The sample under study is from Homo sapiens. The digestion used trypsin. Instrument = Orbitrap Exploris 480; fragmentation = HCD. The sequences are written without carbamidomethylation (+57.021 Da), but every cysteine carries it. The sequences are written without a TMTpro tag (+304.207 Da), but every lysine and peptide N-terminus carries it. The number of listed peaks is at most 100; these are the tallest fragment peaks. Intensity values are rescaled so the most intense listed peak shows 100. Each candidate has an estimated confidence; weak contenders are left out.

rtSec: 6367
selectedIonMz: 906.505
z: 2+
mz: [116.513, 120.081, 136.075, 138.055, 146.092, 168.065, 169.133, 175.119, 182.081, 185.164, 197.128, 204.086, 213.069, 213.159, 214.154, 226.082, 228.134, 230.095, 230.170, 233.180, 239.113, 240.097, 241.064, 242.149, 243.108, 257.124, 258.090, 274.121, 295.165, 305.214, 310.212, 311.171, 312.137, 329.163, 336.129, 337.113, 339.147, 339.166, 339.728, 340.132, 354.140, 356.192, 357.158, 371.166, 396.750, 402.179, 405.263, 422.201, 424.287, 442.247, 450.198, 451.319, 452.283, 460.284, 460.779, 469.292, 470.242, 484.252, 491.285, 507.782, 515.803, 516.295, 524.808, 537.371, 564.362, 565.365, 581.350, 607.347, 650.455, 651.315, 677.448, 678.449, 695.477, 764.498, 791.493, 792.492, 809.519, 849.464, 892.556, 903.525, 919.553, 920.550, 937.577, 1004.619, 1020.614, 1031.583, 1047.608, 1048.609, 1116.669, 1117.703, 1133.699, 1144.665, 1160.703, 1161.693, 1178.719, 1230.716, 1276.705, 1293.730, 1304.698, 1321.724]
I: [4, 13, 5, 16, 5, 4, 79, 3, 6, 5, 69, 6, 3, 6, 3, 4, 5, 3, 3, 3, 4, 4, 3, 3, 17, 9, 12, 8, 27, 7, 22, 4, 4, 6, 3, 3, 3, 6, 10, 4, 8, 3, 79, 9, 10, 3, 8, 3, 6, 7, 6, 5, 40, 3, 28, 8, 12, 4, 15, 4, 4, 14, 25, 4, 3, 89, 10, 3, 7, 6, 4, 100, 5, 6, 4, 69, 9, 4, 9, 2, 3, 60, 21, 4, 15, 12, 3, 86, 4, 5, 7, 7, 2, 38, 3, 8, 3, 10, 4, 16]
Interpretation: FLLNQQICPVLY - 0.99
Mods: only the fixed ones
Formula: C79[13C]7H135N17[15N]2O21S
Theoretical neutral mass: 1810.9976 Da
Share of listed intensity explained: 75%
Bond coverage: 10 of 11
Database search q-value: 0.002
Stretches of unproven order: P9-V10
Interpreted peaks: 120.08 immonium F, 136.08 immonium Y, 169.13 int PV-CO, 182.08 y(1), 185.16 int VL-CO, 197.13 int PV, 213.16 int VL, 214.15 int QI-CO, 228.13 int LN, 230.10 int CP-CO, 242.15 int QI, 243.11 int NQ, 257.12 int QQ, 258.09 int CP, 274.12 int IC, 295.17 y(2), 305.21 whole tag, 310.21 int PVL, 356.19 int LNQ, 357.16 int CPV, 371.17 int NQQ, 402.18 int QIC, 424.29 a(1), 452.28 b(1), 470.24 int ICPV, 484.25 int LNQQ, 491.29 y(4), 537.37 a(2), 565.37 b(2), 650.46 a(3), 651.32 y(5), 678.45 b(3), 764.50 a(4), 792.49 b(4), 892.56 a(5), 903.53 b(5)-NH3, 920.55 b(5), 1020.61 a(6), 1031.58 b(6)-NH3, 1048.61 b(6), 1133.70 a(7), 1144.67 b(7)-NH3, 1161.69 b(7), 1293.73 a(8), 1304.70 b(8)-NH3, 1321.72 b(8)